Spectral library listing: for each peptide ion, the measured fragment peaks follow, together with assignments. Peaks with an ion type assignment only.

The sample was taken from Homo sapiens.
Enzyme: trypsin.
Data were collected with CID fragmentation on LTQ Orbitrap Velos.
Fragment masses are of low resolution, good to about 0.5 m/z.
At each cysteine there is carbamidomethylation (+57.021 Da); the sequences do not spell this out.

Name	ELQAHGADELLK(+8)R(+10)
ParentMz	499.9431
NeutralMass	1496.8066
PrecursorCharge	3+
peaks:
[528.8,100] <y9++>
[564.3,67] <y10++>
[460.3,61] <y8++>
[619.6,46] <y11-H2O++>
[353.2,33] <y9+++ or b3-H2O>
[434.3,33] <y3>
[628.4,30] <y11++>
[547.3,25] <y4>
[321.3,14] <y2>
[215.1,13] <a2>
[919.5,12] <y8>
[658.4,10] <y5-H2O>
[274.2,8] <y4++>
[676.4,7] <y5>
[657.5,6] <b12++>
[435.3,6] <y3 iso1>
[689.2,5] <b7-H2O>
Certainty: 99%